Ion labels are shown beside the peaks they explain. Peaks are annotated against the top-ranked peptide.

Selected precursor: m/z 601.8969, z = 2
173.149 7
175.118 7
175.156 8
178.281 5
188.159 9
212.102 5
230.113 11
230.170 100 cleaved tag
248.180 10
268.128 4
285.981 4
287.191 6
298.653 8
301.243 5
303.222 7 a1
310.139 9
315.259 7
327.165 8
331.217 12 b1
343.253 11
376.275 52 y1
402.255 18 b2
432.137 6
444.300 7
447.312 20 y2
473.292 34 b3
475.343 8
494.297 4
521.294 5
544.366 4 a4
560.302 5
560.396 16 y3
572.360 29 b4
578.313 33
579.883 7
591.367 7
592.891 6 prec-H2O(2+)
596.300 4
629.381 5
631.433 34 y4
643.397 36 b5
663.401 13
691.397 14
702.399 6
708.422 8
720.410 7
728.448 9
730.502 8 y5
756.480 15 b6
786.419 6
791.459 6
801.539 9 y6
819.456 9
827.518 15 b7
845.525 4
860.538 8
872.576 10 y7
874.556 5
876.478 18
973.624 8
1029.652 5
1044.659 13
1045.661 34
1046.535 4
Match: (tmt)-TAAVALAK(tmt)
Confidence: firm
Precursor error: -0.6 ppm; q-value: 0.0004; Protein: FHF complex subunit HOOK interacting protein 2A (Fhip2a, Q8CDM8); Location: 377-384; Neutral mass: 1201.779 Da

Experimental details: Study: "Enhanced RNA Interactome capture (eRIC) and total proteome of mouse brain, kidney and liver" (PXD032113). organism=Mus musculus. Ex vivo enhanced RNA interactome capture (eRIC) was used to define the RNA-bound proteomes of mouse brain, kidney and liver, comparing UV-crosslinked organ cryosections with non-crosslinked controls and with the total proteome input. Experimental condition: strain: C57BL/6J; genotype: wild type. Proteolytic enzyme: trypsin. For these measurements the instrument was Orbitrap Fusion Lumos.